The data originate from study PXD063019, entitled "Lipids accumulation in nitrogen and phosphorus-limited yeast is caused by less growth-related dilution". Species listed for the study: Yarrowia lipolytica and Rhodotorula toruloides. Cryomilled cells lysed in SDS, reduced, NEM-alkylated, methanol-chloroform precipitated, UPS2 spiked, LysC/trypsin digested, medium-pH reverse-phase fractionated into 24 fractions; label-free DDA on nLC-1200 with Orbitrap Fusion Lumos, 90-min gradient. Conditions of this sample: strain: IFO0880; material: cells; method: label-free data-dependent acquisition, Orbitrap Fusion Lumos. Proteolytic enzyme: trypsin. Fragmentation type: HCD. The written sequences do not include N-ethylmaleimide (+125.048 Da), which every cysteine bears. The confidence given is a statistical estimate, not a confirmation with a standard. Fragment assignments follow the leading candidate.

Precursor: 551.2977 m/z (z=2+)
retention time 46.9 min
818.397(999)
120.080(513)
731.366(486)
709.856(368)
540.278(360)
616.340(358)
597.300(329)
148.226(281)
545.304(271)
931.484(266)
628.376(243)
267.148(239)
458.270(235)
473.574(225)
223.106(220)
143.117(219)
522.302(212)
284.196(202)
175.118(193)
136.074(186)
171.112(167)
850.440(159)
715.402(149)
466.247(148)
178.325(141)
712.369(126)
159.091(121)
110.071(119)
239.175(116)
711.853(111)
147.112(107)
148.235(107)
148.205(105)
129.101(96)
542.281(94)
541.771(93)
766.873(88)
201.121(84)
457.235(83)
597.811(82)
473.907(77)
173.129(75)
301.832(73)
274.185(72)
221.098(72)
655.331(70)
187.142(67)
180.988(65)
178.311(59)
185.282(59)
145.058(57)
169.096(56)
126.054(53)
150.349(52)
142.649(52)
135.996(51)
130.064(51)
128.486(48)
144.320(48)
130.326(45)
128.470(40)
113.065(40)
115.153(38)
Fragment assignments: 175.118 (y(1)), 458.270 (y(4)), 545.304 (y(5)), 616.340 (y(6)), 731.366 (y(7)), 818.397 (y(8)), 931.484 (y(9)), 466.247 (y(9)^2), 171.112 (b(2)), 284.196 (b(3)), 457.235 (y(9)-H2O^2), 143.117 (a(2))
Candidates, best first:
- GLLSDASPVSR (0.99)
Chemical formula: C46H80N14O17
Calculated mass: 1100.5826 Da
Error: -1.6 ppm
Cleavages seen: 7 of 10